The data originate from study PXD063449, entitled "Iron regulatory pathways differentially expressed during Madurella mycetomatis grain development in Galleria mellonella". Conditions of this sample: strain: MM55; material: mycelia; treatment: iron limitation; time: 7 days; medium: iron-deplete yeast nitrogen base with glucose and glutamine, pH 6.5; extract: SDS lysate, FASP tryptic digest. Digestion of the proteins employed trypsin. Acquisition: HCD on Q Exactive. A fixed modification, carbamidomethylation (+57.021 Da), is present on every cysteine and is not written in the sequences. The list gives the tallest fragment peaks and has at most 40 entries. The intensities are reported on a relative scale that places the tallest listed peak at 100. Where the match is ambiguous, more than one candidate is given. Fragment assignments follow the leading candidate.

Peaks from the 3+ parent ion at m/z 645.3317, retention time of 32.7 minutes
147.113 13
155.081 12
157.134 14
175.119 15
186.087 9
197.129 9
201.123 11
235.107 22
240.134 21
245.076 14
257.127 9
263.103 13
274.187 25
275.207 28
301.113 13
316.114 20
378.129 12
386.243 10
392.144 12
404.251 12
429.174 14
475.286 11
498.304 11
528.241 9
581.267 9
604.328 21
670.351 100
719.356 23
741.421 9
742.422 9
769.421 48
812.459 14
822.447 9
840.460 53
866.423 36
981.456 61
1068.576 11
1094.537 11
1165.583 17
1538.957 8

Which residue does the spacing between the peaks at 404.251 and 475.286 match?
The residue mass of alanine (A) is 71.037, which matches the gap of 71.035.

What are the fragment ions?
147.113 -> y1, 186.087 -> int. GAG, 235.107 -> int. DF-CO, 245.076 -> int. DE, 257.127 -> int. GAGA, 263.103 -> int. DF, 275.207 -> y2, 301.113 -> int. GAGD, 316.114 -> int. DEA, 378.129 -> int. DFD, 386.243 -> y3-H2O, 392.144 -> int. FDE, 404.251 -> y3, 475.286 -> y4, 498.304 -> b6, 604.328 -> y5, 670.351 -> b8, 719.356 -> y6, 741.421 -> a9, 769.421 -> b9, 812.459 -> a10, 822.447 -> b10-H2O, 840.460 -> b10, 866.423 -> y7, 981.456 -> y8, 1068.576 -> b12, 1094.537 -> y9, 1165.583 -> y10

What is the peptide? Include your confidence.
KLGAGAGDVAIDFDEAEKK (firm, 99%)

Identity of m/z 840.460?
The ion observed at m/z 840.460 is b10. It represents the first 10 residues (KLGAGAGDVA), charge 1+.

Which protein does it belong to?
ADP-ribosylation factor GTPase-activating protein glo3 (MMYC01_204039, A0A175W5V0), residues 253 to 271.

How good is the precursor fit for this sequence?
Expected m/z 645.3337; deviation -3.1 ppm.

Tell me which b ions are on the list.
b6, b8, b9, b10 and b12.